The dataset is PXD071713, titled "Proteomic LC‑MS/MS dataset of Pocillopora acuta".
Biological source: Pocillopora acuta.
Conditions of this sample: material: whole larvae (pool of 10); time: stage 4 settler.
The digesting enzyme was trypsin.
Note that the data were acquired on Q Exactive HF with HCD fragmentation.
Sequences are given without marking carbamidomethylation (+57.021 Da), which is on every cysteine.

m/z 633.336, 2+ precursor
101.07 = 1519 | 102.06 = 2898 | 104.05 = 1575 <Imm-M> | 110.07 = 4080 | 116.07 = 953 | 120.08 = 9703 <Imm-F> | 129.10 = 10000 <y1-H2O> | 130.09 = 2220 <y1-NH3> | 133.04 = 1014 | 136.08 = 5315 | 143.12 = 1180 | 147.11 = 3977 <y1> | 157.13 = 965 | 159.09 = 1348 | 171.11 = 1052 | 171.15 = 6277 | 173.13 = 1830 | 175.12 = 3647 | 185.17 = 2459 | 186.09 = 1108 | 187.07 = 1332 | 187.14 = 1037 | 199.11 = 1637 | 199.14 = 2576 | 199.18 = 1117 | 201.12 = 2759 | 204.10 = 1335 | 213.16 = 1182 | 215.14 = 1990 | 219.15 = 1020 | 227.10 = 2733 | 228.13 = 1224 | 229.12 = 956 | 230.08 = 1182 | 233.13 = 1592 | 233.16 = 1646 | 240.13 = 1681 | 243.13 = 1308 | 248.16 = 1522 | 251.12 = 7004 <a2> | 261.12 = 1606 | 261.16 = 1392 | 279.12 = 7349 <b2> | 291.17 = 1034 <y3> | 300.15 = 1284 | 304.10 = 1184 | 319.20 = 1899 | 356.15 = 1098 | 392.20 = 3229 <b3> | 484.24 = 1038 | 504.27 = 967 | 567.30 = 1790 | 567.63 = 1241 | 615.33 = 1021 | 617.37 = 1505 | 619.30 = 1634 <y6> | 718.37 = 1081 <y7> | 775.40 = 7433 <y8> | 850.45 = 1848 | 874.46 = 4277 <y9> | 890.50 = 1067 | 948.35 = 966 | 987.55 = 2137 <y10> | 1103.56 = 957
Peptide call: MFLVGVDNVGSK
Posterior probability: 90%
Not ruled out: -
Molecular formula: C56H92N14O17S; Share of listed intensity explained: 42%; Bond coverage: 7 of 11; Measured neutral mass: 1264.657 Da; Order not shown by the fragments: M1-F2, D7-V9, G10-S11